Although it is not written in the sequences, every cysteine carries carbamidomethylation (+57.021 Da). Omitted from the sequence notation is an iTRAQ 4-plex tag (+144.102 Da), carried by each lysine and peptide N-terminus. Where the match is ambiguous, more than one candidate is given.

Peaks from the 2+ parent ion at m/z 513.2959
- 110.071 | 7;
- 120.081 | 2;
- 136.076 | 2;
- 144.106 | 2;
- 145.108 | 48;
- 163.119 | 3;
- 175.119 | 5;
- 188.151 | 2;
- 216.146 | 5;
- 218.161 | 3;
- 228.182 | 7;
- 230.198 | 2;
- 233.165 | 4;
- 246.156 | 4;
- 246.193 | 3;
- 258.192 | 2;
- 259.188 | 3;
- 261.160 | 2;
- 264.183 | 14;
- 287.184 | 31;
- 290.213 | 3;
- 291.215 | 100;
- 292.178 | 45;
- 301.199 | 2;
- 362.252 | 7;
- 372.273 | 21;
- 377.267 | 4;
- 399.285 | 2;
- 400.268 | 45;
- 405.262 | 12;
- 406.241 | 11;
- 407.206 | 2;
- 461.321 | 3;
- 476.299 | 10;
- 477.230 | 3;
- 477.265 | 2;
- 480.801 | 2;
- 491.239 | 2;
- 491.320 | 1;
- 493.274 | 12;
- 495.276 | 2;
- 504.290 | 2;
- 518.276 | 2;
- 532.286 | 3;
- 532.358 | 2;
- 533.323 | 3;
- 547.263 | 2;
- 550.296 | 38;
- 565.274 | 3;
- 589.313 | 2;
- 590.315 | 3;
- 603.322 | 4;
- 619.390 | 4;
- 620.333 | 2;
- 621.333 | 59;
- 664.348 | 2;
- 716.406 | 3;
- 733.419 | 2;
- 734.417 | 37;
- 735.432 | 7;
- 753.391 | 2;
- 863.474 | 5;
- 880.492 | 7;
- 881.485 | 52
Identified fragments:
291.215  y1
406.241  y2
493.274  y3
550.296  y4
621.333  y5
734.417  y6
292.178  b1
405.262  b2
476.299  b3
533.323  b4
532.286  y4-H2O
603.322  y5-H2O
716.406  y6-H2O
264.183  a1
377.267  a2
504.290  p-H2O²⁺
120.081  imm. F
145.108  tag ion
Rank 1: FIAGSDK
How sure: 0.99
Modified residues: only the fixed ones | Elemental formula: C41[13C]6H76N10[15N]2O13 | Backbone bonds with an ion: 6 of 6 | Source protein: Cilia- and flagella-associated protein 57 (Cfap57, Q9D180) | Position in protein: 50-56 | Residues the ladder does not order: none

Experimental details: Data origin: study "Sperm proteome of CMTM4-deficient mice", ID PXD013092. Organism: Mus musculus. Sample details: material: sperm; itraq mix: Cmtm4 knockout and wild type. The proteins were cleaved with trypsin. Mass spectrometer used: Q Exactive.